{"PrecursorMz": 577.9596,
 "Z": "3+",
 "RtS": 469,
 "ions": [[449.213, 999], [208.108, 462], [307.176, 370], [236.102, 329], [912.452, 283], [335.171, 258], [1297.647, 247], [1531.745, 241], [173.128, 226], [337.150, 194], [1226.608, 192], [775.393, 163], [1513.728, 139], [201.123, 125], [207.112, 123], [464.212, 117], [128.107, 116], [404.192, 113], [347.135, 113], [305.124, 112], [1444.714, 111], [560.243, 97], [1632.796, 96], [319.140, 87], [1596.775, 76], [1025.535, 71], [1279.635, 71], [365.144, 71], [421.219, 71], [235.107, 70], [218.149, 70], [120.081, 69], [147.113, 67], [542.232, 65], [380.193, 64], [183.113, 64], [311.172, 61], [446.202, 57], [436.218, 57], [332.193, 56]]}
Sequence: VTSFASNLHTDNLNAK, secure
Elemental formula: C74H118N22O26
Calculated monoisotopic mass: 1730.8588 Da
Intensity explained: 36%
Bond coverage: 11 of 15
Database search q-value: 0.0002
Observed mass: 1730.857 Da
Order not fixed by the main ion series: S6-N7, T10-L13
Peak labels: 912.45 [y8], 1297.65 [y12], 1531.75 [y14], 173.13 [a2], 1226.61 [y11], 775.39 [y7], 1513.73 [y14-H2O], 201.12 [b2], 1444.71 [y13], 1632.80 [y15], 1025.54 [y9], 1279.64 [y12-H2O], 218.15 [y2], 120.08 [immonium F], 147.11 [y1], 183.11 [b2-H2O], 332.19 [y3]

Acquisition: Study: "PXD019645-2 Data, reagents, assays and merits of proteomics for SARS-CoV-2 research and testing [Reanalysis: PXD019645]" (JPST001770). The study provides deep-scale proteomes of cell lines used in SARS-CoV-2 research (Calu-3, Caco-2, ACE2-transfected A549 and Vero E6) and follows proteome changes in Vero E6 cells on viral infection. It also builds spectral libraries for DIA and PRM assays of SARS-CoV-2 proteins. Protein digestion was performed with trypsin. Run on Orbitrap Fusion Lumos.